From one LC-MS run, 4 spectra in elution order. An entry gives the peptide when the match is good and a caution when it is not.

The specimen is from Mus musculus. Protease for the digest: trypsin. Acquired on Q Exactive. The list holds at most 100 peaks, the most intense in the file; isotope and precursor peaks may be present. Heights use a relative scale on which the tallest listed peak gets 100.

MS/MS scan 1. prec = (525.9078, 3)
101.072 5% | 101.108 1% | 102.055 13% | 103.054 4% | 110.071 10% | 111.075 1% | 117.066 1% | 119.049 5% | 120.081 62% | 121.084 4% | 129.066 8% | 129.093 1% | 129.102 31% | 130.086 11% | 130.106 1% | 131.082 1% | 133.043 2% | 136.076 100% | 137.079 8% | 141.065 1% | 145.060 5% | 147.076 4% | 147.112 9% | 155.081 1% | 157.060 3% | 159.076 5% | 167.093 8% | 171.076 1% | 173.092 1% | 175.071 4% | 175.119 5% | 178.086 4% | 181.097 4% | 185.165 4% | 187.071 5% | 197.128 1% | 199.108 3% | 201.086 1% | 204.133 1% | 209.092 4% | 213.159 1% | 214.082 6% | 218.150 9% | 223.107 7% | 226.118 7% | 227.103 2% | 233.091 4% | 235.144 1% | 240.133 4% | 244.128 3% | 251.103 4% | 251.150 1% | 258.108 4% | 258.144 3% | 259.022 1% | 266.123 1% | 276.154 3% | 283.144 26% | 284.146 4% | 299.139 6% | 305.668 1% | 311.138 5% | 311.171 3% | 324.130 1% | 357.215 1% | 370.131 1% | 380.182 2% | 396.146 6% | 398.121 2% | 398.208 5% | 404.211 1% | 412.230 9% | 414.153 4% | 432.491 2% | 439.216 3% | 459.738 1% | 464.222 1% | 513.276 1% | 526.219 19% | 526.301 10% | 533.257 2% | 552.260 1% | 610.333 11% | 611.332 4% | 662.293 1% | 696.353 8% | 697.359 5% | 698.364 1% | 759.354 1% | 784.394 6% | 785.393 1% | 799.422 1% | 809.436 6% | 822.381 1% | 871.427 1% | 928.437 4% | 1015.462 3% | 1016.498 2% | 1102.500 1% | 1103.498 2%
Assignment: FYYSSGSSSPTH(cam)AK
ID confidence: medium, 70%
Other contenders: other, very low, 30%
Identified fragments:
101.108 → imm. K
110.071 → imm. H
111.075 → imm. H+i
117.066 → int. SG-CO
120.081 → imm. F
121.084 → imm. F+i
129.102 → y1-H2O
130.086 → y1-NH3
130.106 → y1-H2O+i
136.076 → imm. Y
137.079 → imm. Y+i
145.060 → int. SG
147.076 → int. SS-CO
147.112 → y1
157.060 → int. SS-H2O
175.071 → int. SS
181.097 → int. PT-H2O
199.108 → int. PT
218.150 → y2
223.107 → int. YS-CO
233.091 → int. YS-H2O
251.103 → int. YS
266.123 → int. H(cam)A
283.144 → a2
284.146 → a2+i
305.668 → y5(2+)
311.138 → b2
412.230 → y3
464.222 → int. PTH(cam)A
513.276 → y4
610.333 → y5
611.332 → y5+i
784.394 → y7
785.393 → y7+i
871.427 → y8
928.437 → y9
1102.500 → y11

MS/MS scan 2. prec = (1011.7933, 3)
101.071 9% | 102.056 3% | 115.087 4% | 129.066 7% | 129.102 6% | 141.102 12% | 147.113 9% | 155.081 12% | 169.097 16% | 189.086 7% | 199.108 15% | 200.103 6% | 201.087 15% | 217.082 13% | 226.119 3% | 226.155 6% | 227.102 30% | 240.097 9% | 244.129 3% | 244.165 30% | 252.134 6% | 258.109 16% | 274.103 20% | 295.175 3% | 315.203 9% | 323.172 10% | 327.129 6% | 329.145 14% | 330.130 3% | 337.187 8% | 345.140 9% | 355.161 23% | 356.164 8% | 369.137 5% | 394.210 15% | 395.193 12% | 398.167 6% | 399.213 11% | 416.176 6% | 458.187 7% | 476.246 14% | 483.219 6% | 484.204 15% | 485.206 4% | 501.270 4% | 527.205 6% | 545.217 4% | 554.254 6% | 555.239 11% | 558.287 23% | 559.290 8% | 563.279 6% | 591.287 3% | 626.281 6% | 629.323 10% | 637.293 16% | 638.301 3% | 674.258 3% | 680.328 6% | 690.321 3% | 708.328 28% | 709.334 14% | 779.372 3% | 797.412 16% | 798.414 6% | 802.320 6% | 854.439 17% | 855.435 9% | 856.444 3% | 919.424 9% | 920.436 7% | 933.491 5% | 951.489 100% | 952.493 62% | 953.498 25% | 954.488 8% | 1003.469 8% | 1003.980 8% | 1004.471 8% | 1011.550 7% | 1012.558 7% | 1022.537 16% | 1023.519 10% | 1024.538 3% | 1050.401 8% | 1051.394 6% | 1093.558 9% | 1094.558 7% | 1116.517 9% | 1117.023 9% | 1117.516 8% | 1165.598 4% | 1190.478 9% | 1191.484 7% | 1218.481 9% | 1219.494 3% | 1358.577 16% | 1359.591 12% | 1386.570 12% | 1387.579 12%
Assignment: SEGAAEEQPEPAPAPEQEAAAPGPAAGGEAPK with a sodium ion in place of a proton (+21.982 Da) (unlocalised)
ID confidence: fairly high, 90%
Organism: Mus musculus
Identified fragments:
101.071 → imm. Q
102.056 → imm. E
129.066 → int. GA
129.102 → y1-H2O
141.102 → int. PA-CO
147.113 → y1
155.081 → int. PG
169.097 → int. PA
189.086 → a2
199.108 → int. PE-CO
200.103 → int. GAA
201.087 → int. AE
217.082 → b2
226.119 → int. QP
226.155 → y2-H2O
227.102 → int. PE
240.097 → int. EQ-H2O
244.165 → y2
252.134 → int. PGP
258.109 → int. EQ
274.103 → b3
315.203 → y3
323.172 → int. APGP
327.129 → b4-H2O
329.145 → int. QEA
330.130 → int. AEE
337.187 → int. PAPA
345.140 → b4
355.161 → int. EQP
356.164 → int. EQP+i
394.210 → int. PGPAA
395.193 → int. PEPA
398.167 → b5-H2O
399.213 → y9(2+)
416.176 → b5
458.187 → int. AEEQ
476.246 → y11(2+)
483.219 → int. PAAGGE
484.204 → int. EEQP
485.206 → int. EEQP+i
501.270 → y5
527.205 → b6-H2O
545.217 → b6
558.287 → y6
559.290 → y6+i
563.279 → int. PEPAPA
629.323 → y7
674.258 → b7
797.412 → y9
798.414 → y9+i
802.320 → b8
854.439 → y10
855.435 → y10+i
856.444 → y10+2i
919.424 → y20(2+)
933.491 → y11-H2O
951.489 → y11
952.493 → y11+i
953.498 → y11+2i
1003.469 → y22(2+)
1022.537 → y12
1093.558 → y13
1094.558 → y13+i
1116.517 → y24(2+)
1117.023 → y24(2+)+i
1117.516 → y24(2+)+2i

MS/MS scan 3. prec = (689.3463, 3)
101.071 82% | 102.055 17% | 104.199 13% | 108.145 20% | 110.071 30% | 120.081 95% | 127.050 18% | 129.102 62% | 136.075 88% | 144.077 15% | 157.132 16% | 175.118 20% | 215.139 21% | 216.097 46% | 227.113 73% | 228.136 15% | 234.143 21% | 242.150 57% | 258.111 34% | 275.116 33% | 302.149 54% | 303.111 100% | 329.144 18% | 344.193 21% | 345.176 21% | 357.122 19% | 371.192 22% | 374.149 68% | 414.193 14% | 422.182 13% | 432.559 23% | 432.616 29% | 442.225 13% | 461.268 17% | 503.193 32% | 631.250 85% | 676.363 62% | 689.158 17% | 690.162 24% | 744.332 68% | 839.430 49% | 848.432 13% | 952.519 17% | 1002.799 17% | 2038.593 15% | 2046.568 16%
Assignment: (cam)-NMAEQIIQEIYSQVQSK
ID confidence: medium, 75%
Other contenders: other, very low, 25%
Identified fragments:
101.071 → imm. Q
102.055 → imm. E
129.102 → y1-H2O
136.075 → imm. Y
144.077 → a1
216.097 → int. SQ
228.136 → int. QV
234.143 → y2
242.150 → int. QI
258.111 → int. EQ
275.116 → a2
303.111 → b2
329.144 → int. AEQ
344.193 → y3-H2O
345.176 → y3-NH3
357.122 → b3-NH3
371.192 → int. EQI
374.149 → b3
461.268 → y4
503.193 → b4
631.250 → b5
676.363 → y6
744.332 → b6
839.430 → y7
952.519 → y8

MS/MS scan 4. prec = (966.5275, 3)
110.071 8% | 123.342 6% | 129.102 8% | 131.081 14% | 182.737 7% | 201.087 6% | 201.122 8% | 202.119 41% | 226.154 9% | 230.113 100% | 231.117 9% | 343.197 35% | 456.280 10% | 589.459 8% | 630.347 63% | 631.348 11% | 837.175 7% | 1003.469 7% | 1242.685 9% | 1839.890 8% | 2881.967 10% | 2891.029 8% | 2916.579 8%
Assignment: (cam)-TALLDAAGVASLLTTAEAVVTEIPKEEK
ID confidence: very low, 35%
Other contenders: other, medium, 65%
Identified fragments:
129.102 → y1-H2O
131.081 → a1
201.087 → int. AE
201.122 → int. SL
202.119 → a2
226.154 → int. PK
230.113 → b2
231.117 → b2+i
343.197 → b3
456.280 → b4
630.347 → y5
631.348 → y5+i
1242.685 → y11